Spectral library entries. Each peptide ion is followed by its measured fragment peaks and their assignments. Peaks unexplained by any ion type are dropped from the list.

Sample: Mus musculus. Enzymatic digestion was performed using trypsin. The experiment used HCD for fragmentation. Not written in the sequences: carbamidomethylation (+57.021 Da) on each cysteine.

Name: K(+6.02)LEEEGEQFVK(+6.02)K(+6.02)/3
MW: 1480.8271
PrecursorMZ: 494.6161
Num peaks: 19
101.071 11 immonium Q
102.055 37 immonium E
120.081 22 immonium F
135.122 100 y1-H2O
136.106 16 y1-NH3
153.133 28 y1
269.237 7 y2-H2O
287.247 21 y2
322.711 6 y5-NH3^2
386.315 11 y3
506.291 8 b4
533.383 22 y4
608.814 7 y10-H2O^2
644.416 11 y5-NH3
661.443 9 y5
674.354 7 y11^2
692.355 10 b6
821.395 8 b7
847.504 6 y7
Posterior probability: 0.99